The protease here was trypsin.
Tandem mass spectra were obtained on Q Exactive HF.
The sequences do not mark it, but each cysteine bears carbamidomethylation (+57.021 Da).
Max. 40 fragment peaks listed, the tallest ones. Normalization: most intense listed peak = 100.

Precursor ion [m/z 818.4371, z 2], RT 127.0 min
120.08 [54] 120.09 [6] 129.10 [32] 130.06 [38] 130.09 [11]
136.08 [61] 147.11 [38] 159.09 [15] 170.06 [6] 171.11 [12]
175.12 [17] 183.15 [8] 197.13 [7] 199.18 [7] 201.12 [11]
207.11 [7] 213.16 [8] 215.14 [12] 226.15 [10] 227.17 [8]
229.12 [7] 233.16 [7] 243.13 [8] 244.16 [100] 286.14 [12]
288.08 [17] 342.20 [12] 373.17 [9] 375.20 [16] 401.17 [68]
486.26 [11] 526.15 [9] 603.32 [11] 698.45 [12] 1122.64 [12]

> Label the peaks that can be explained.
- 147.11: y1
- 244.16: y2
- 698.45: y6
- 1122.64: y9
- 171.11: b2
- 286.14: b3
- 401.17: b4
- 129.10: y1-H2O
- 130.09: y1-NH3
- 226.15: y2-H2O
- 373.17: a4
- 201.12: internal-DI-CO
- 213.16: internal-IV
- 215.14: internal-EI-CO
- 229.12: internal-DI
- 243.13: internal-EI
- 288.08: internal-GDD
- 342.20: internal-IVE
- 375.20: internal-NFI
- 120.08: F immonium
- 136.08: Y immonium

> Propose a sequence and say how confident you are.
LGDDIYNFIVEIPK
Confidence: 99%

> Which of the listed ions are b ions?
b2, b3 and b4.